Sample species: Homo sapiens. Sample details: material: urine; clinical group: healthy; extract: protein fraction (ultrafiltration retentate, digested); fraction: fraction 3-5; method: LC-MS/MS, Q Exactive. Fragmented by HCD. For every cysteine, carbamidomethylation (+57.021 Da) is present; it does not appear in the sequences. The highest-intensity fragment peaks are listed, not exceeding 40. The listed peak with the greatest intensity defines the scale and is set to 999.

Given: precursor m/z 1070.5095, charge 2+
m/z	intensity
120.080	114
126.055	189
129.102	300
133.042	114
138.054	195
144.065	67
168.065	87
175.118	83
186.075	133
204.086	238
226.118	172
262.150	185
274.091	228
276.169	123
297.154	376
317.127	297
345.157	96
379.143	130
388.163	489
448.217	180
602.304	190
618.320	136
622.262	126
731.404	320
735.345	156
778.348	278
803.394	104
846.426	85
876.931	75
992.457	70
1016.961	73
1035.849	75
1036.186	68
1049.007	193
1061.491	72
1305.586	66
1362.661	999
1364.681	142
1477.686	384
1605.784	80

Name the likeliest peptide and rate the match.
(carb)-LCAFKDPYQQDLGIGESR
How sure: high, 99%
Lower-ranked matches: none

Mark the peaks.
| m/z | ion |
|---|---|
| 1362.661 | y12 |
| 388.163 | b3 |
| 1477.686 | y13 |
| 731.404 | y7 |
| 129.102 | a1 |
| 317.127 | b2 |
| 778.348 | b6 |
| 262.150 | y2 |
| 448.217 | y4 |
| 618.320 | y6 |
| 379.143 | internal CAF |
| 276.169 | internal FK |
| 133.042 | immonium C(cam) |
| 120.080 | immonium F |
| 803.394 | y14++ |
| 846.426 | y8 |
| 175.118 | y1 |
| 1605.784 | y14 |
| 876.931 | y15++ |
| 1061.491 | precursor-H2O++ |
| 992.457 | y17++ |

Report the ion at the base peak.
The m/z 1362.661 peak is y12, meaning the last 12 residues (PYQQDLGIGESR), charge 1+.